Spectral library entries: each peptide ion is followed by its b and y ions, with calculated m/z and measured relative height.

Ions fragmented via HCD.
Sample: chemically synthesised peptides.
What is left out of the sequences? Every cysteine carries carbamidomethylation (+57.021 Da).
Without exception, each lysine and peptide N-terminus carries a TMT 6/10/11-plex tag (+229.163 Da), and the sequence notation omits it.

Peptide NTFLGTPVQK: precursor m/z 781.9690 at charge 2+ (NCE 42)
(344.213,1.000) b(1), (376.276,0.780) y(1), (445.261,0.980) b(2), (504.334,0.580) y(2), (592.329,0.750) b(3), (603.403,0.090) y(3),
(700.456,0.820) y(4), (705.413,0.340) b(4), (762.435,0.390) b(5), (801.503,0.070) y(5), (858.525,0.200) y(6), (863.482,0.230) b(6),
(971.609,0.070) y(7), (1059.604,0.040) b(8), (1118.677,0.030) y(8), (1187.662,0.020) b(9), (1219.725,0.020) y(9)

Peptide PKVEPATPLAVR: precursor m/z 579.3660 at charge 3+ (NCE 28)
(175.119,0.250) y(1), (274.187,0.050) y(2), (342.744,0.070) b(2)++, (392.278,0.150) b(3)++, (412.753,0.030) y(8)++, (456.800,1.000) b(4)++,
(505.326,0.040) b(5)++, (540.845,0.100) b(6)++, (555.361,0.100) y(5), (591.368,0.220) b(7)++, (656.409,0.040) y(6), (696.437,0.140) b(9)++,
(731.955,0.230) b(10)++, (781.490,0.090) b(11)++, (824.499,0.430) y(8), (912.592,0.040) b(4), (953.541,0.050) y(9), (1052.610,0.020) y(10)

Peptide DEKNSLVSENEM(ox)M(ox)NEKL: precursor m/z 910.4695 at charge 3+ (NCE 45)
(132.102,0.030) y(1), (345.197,0.890) b(1), (416.252,0.120) b(3)++, (473.274,0.410) b(4)++, (474.240,0.320) b(2), (489.360,0.550) y(2),
(516.790,1.000) b(5)++, (573.332,0.670) b(6)++, (618.402,0.190) y(3), (622.866,0.280) b(7)++, (666.382,0.140) b(8)++, (730.904,0.090) b(9)++,
(732.445,0.170) y(4), (787.925,0.090) b(10)++, (831.498,0.080) b(3), (852.446,0.030) b(11)++, (945.541,0.130) b(4), (1032.573,0.120) b(5),
(1145.657,0.080) b(6), (1244.725,0.040) b(7), (1331.757,0.020) b(8)